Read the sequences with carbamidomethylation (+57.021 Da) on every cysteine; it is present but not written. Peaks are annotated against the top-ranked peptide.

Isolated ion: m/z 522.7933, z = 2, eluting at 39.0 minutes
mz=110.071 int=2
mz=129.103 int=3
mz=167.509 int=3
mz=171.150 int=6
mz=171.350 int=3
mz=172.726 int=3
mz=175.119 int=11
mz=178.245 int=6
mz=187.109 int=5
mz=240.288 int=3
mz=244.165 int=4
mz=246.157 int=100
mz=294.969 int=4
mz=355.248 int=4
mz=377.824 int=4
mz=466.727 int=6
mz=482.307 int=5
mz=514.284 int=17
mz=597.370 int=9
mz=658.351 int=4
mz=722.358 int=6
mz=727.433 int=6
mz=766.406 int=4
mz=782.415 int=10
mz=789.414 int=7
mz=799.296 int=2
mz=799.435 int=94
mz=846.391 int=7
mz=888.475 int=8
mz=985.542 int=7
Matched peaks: 175.12 [y1+], 246.16 [y2+], 355.25 [b3+], 514.28 [prec-NH3++], 597.37 [b5+], 782.42 [b7-NH3+], 789.41 [y7+], 799.44 [b7+], 888.48 [y8+]
Candidate sequences:
* RVVLESDAR [confident]
Modifications: none | Calculated mass: 1043.5724 Da | Bonds covered: 6 of 8 | Protein: Ras-related protein Rab-35 (rab-35, Q9U2C3) | Position in protein: 130-138 | Organism: Caenorhabditis elegans | Precursor neutral mass: 1043.572 Da | Order not fixed by the main ion series: L4-E5, S6-D7

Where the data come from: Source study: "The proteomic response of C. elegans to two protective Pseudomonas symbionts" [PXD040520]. Material from Caenorhabditis elegans was analysed. Peptides were generated by digestion with trypsin. The instrument in this experiment was Orbitrap Fusion Lumos; ions were fragmented by HCD.